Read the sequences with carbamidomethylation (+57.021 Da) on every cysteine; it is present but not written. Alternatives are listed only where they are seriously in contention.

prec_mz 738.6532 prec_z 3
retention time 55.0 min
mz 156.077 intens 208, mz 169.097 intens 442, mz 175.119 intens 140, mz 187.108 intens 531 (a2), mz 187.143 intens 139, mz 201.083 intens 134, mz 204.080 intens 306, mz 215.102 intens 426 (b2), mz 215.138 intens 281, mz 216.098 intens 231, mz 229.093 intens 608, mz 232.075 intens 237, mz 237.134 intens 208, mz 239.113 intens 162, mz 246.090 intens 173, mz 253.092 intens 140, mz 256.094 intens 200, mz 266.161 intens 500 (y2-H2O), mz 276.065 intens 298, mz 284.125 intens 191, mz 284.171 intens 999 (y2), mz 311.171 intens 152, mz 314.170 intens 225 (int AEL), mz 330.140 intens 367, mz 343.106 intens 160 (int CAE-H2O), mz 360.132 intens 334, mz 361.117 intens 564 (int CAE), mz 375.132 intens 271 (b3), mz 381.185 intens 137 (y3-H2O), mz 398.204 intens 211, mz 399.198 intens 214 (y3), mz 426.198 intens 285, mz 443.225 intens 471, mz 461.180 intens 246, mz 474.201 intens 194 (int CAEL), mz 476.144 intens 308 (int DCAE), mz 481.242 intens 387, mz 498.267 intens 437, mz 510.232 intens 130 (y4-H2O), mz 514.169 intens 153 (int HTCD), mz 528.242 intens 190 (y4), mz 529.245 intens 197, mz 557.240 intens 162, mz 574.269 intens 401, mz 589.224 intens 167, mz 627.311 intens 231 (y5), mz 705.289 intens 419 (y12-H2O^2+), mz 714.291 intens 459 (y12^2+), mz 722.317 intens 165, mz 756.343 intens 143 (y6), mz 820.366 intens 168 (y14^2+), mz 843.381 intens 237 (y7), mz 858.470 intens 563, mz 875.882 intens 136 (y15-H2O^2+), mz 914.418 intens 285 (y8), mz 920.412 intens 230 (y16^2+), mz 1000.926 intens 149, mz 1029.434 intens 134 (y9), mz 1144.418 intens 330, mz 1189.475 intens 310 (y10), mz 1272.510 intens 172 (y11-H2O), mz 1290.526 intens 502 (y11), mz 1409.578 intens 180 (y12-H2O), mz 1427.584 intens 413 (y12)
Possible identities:
* VDCAELVHTCDASEVEDHK (near certain, 99%)
Calculated monoisotopic mass: 2212.9365 Da
Mass error: +0.6 ppm
Matched intensity: 50%
Cleavages seen: 14 of 18
Neutral mass: 2212.938 Da
Residues whose order the peaks leave open: V1-D2, A4-E5, L6-V7, H18-K19

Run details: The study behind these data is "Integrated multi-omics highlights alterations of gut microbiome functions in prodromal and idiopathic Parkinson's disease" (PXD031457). Sample details: organism: human gut metagenome; material: feces. Protease for the digest: trypsin. The data come from Q Exactive HF.